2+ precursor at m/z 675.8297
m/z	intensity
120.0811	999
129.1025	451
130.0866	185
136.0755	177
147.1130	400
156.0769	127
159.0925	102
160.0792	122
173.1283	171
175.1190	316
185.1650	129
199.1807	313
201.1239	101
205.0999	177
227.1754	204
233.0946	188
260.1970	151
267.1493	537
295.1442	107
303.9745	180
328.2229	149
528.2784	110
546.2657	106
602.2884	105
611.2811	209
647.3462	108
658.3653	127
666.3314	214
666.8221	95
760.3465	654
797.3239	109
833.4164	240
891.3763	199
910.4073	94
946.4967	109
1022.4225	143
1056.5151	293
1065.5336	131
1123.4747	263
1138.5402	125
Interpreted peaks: 147.1130 is y1, 260.1970 is y2, 1056.5151 is y9, 602.2884 is y10 2+, 295.1442 is b2, 129.1025 is y1-H2O, 130.0866 is y1-NH3, 267.1493 is a2, 666.8221 is parent-H2O 2+, 120.0811 is imm. F, 159.0925 is imm. W
Best match: FFGTEDHAWIK, probability 85%
Modified residues: none
Chemical formula: C65H87N15O17
Precursor error: +3.3 ppm
Intensity explained: 39%
Protein: Cytokine-like nuclear factor N-PAC (GLYR1, Q49A26)
Position in protein: 46-56
Species: Homo sapiens
Observed mass: 1349.645 Da
Order not fixed by the main ion series: G3-W9
Likely also present: LLTMMPTEEER (2+, m/z 675.33): 175.1190 is y1, 227.1754 is b2, 328.2229 is b3, 760.3465 is y6, 1022.4225 is y8, 1123.4747 is y9

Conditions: The sample derives from Homo sapiens. The sample: strain: RD cell line; EV-A71 strain H; material: cells; medium: DMEM with 2% FBS; treatment: EV-A71 infection + vehicle (PBS); dose: MOI 0.01; time: 24 h. Digestion protease: trypsin. Spectra were acquired by HCD fragmentation; the instrument was Q Exactive HF.